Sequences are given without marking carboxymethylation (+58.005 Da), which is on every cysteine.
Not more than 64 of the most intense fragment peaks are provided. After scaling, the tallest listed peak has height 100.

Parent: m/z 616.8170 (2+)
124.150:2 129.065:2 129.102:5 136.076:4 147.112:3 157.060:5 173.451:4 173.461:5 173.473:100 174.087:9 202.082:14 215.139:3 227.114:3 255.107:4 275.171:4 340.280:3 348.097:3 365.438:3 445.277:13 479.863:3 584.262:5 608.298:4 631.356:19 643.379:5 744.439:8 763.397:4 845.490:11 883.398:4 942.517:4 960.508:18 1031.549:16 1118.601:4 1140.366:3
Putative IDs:
  NSADTLWGIQK, probability 99%
Chemical formula: C54H85N15O18
Calculated mass: 1231.6197 Da
Precursor mass error: -0.2 ppm
Matched intensity: 46%
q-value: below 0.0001
Observed mass: 1231.619 Da
Residues the ladder does not order: N1-S2, G8-I9
Peak identities:
y(5)	631.356
y(8)	960.508
y(9)	1031.549
b(2)	202.082
y(4)	445.277
y(7)	845.490
a(2)	174.087
y(6)	744.439
b(6)-H2O	584.262
y(1)-H2O	129.102
y(2)	275.171
b(3)-H2O	255.107
prec-NH3++	608.298
int TL	215.139
y(1)	147.112

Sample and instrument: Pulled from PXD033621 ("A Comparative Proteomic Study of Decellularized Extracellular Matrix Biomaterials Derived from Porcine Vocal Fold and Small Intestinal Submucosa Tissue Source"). In terms of species, the sample is from Sus scrofa. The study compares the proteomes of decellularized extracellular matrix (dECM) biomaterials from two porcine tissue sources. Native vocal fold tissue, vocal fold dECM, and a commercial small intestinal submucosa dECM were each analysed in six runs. Sample conditions: material: vocal fold; treatment: native (not decellularized). Proteins were digested with trypsin. Instrument of acquisition: Orbitrap Fusion.